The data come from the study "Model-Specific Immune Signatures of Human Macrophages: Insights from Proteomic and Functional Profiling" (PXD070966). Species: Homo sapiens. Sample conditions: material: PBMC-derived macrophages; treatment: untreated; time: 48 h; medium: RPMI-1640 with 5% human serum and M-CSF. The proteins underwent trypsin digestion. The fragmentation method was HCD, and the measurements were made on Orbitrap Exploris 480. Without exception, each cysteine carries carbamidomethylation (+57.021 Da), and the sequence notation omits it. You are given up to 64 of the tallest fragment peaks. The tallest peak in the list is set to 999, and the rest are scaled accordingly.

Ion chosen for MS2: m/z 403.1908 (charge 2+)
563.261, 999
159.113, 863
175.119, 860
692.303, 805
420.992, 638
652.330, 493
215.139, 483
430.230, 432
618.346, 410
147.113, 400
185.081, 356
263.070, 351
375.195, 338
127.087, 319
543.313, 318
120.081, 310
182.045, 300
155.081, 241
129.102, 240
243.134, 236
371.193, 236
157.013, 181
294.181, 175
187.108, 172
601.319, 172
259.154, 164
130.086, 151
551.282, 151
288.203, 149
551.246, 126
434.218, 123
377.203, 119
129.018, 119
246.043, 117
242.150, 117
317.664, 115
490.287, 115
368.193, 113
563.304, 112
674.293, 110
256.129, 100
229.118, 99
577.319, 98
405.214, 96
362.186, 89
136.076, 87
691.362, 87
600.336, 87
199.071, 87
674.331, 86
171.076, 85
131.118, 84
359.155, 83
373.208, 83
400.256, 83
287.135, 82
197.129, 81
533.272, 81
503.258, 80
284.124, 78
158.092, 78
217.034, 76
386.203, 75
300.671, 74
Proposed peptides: {"DM[+15.9949]IGPEK": "probable, 90%"}
Molecular formula: C33H56N8O13S; Calculated mass: 804.3688 Da; Share of listed intensity explained: 16%; Bond coverage: 4 of 6; Protein match: Mitochondrial enolase superfamily member 1 (ENOSF1, Q7L5Y1); Species: Homo sapiens
Fragment matches: {"129.102": "y1-H2O", "130.086": "y1-NH3", "147.113": "y1", "199.071": "b2-CH4SO", "263.070": "b2", "371.193": "parent-CH4SO 2+", "373.208": "y3", "430.230": "y4", "543.313": "y5"}